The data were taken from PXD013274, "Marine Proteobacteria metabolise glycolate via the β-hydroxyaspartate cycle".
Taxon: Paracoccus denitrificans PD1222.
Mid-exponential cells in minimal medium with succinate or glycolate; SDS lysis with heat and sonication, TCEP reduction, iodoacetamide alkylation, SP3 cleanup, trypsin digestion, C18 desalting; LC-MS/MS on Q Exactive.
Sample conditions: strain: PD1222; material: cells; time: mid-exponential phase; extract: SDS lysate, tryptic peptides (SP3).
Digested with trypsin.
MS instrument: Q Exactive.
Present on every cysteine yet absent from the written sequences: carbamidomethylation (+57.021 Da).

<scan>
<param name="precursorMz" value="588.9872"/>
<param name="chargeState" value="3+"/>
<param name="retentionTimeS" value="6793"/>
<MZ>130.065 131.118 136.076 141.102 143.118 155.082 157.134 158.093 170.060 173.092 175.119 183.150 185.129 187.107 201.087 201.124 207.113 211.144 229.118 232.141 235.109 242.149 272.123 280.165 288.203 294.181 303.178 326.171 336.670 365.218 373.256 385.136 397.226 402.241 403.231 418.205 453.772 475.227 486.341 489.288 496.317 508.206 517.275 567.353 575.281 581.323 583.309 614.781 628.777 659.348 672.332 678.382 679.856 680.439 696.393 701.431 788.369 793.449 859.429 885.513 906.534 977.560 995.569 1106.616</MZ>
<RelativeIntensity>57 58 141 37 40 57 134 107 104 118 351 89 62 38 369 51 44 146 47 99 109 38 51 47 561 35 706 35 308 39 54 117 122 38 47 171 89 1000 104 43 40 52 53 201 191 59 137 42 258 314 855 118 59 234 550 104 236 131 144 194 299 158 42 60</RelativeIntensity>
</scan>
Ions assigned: 175.119 -> y1, 232.141 -> y2, 303.178 -> y3, 418.205 -> y4, 475.227 -> y5, 659.348 -> y7, 859.429 -> y9, 211.144 -> b2, 696.393 -> b7, 793.449 -> b8, 906.534 -> b9, 977.560 -> b10, 1106.616 -> b11, 158.093 -> y1-NH3, 678.382 -> b7-H2O, 183.150 -> a2, 583.309 -> precursor-NH3+++, 157.134 -> internal LA-CO, 173.092 -> internal AE-CO, 185.129 -> internal LA, 187.107 -> internal SV, 201.087 -> internal AE, 201.124 -> internal LS, 242.149 -> internal ALG, 272.123 -> internal AEA, 326.171 -> internal DPL
Top candidate: LPLSVADPLAEALGDAGR (prob. 98%)
Mods: none
Precursor mass error: -1.1 ppm
Protein match: Glucokinase (Pden_2680, A1B5H3)
Species: Paracoccus denitrificans